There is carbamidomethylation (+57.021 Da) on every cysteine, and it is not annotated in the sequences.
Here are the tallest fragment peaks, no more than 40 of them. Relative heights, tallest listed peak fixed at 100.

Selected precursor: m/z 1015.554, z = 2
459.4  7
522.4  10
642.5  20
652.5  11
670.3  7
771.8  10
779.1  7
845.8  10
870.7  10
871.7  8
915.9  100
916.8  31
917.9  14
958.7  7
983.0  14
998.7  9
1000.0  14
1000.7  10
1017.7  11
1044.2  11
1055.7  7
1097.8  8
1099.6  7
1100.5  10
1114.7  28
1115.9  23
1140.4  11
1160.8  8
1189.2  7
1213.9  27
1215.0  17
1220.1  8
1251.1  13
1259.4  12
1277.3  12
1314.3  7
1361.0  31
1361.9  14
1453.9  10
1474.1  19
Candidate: LSPCVIFVDEIDALLGLR
Conf.: 99%
Mods: only the fixed ones; Chemical formula: C92H152N22O27S; Theoretical neutral mass: 2029.0918 Da; Cleavages seen: 6 of 17; Taxon: Trypanosoma brucei; Measured neutral mass: 2029.093 Da; Residues the ladder does not order: L1-S2, P3-V5, D9-E10, I11-R18
Labelled peaks:
y6 or a6	642.5
b6-18	652.5
y8	870.7
y16^2	915.9
y10-17	1097.8
y10	1114.7
y10 isotope	1115.9
b10	1160.8
y11	1213.9
y11 isotope	1215.0
y12	1361.0
y12 isotope	1361.9
y13	1474.1

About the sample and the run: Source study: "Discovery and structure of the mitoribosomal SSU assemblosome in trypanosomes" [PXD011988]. Organism: Trypanosoma brucei brucei TREU927. Experimental condition: strain: TREU927; material: affinity-purified mitoribosomal small subunit assembly intermediate. The peptides result from digestion with trypsin. For these measurements the instrument was LTQ Orbitrap Elite. Fragment masses are of low resolution, good to about 0.5 m/z.